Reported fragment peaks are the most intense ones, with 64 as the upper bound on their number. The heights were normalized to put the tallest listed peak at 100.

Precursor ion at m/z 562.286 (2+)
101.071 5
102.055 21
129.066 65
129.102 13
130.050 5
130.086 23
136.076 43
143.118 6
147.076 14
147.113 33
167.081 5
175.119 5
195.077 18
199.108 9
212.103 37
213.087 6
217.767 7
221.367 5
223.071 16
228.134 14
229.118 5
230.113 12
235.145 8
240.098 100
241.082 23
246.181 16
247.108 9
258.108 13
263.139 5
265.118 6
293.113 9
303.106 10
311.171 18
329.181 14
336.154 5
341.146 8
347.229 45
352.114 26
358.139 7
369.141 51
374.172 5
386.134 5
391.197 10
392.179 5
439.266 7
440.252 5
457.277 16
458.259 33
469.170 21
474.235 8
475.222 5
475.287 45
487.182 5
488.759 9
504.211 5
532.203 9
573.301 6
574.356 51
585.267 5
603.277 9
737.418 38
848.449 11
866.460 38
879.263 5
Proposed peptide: EQEYVQTVK 99%
Modifications: none
Elemental formula: C49H78N12O18
Theoretical neutral mass: 1122.5557 Da
Cleavages seen: 7 of 8
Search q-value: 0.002
Protein's organism: Homo sapiens
Termini: one end was not made by the enzyme
Residues the ladder does not order: E1-Q2
Fragment matches:
- y1, 147.113
- y2, 246.181
- y3, 347.229
- y4, 475.287
- y5, 574.356
- y6, 737.418
- y7, 866.460
- b2, 258.108
- y1-H2O, 129.102
- y1-NH3, 130.086
- y4-H2O, 457.277
- y4-NH3, 458.259
- y7-H2O, 848.449
- y8-H2O^2, 488.759
- b2-H2O, 240.098
- b2-NH3, 241.082
- b3-H2O, 369.141
- b4-H2O, 532.203
- a1, 102.055
- a2, 230.113
- int. VQ, 228.134
- int. YV-CO, 235.145
- int. YV, 263.139
- int. EY-CO, 265.118
- int. EY, 293.113
- int. VQT-H2O, 311.171
- int. VQT, 329.181
- int. EYV-H2O, 374.172
- int. YVQ, 391.197
- int. EYV, 392.179
- imm Q, 101.071
- imm Y, 136.076

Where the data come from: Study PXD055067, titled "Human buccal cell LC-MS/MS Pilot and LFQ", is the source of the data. organism=Homo sapiens. Recorded for this sample: material: buccal epithelial cells; clinical group: healthy control. The peptides come from proteins digested with trypsin. Which instrument and fragmentation? Q Exactive HF-X and HCD.